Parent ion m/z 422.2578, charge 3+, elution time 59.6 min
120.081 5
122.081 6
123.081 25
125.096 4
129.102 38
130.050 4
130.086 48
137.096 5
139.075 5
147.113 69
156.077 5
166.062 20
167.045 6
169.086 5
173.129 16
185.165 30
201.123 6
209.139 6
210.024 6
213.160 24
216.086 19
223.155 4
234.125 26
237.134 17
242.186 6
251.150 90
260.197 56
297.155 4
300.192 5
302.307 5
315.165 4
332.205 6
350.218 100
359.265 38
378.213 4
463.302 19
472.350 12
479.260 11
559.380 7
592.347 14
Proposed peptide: IHVLENSLVLK
Posterior probability: 99%
Mods: none; Theoretical neutral mass: 1263.7551 Da; Share of listed intensity explained: 81%; Peptide ends: one end was not made by the enzyme; Stretches of unproven order: I1-H2
Ions assigned: 129.10 is y1-H2O | 130.09 is y1-NH3 | 147.11 is y1 | 173.13 is SL-CO internal | 185.17 is VL-CO internal | 201.12 is SL internal | 209.14 is HV-CO internal | 213.16 is VL internal | 223.16 is a2 | 237.13 is HV internal | 242.19 is y2-H2O | 251.15 is b2 | 260.20 is y2 | 297.16 is NSL-H2O internal | 300.19 is SLV internal | 315.17 is NSL internal | 332.21 is b3-H2O | 350.22 is b3 | 359.27 is y3 | 463.30 is b4 | 472.35 is y4 | 479.26 is HVLE internal | 559.38 is y5 | 592.35 is b5

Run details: Sample organism: Mus musculus. The sample: material: urine; treatment: untreated (before hormone pellet); time: 0 weeks. The proteins underwent trypsin digestion. Instrument and fragmentation method: Q Exactive, HCD.